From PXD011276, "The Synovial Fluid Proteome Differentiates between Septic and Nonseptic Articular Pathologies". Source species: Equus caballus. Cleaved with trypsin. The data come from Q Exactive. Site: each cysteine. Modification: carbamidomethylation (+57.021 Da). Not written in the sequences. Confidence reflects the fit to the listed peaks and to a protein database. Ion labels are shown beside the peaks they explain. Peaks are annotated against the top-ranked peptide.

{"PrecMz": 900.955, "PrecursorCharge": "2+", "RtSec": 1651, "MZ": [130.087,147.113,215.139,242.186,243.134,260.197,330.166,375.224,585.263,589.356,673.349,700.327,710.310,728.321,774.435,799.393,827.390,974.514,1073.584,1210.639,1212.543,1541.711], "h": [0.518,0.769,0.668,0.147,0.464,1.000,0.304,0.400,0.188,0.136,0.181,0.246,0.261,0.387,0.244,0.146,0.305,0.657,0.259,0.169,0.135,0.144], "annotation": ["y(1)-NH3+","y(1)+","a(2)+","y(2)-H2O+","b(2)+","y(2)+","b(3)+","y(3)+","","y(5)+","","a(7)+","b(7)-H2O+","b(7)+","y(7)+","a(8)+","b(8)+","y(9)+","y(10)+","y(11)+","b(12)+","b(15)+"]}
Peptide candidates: {"IESSSSHVAEGQTLDLK": "99%"}
Mods: none | Theoretical neutral mass: 1799.8901 Da | Explained intensity: 95% | Bond coverage: 10 of 16 | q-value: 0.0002 | Source protein: Basement membrane-specific heparan sulfate proteoglycan core protein (HSPG2, F7DMY7) | Protein's organism: Equus caballus | Measured neutral mass: 1799.895 Da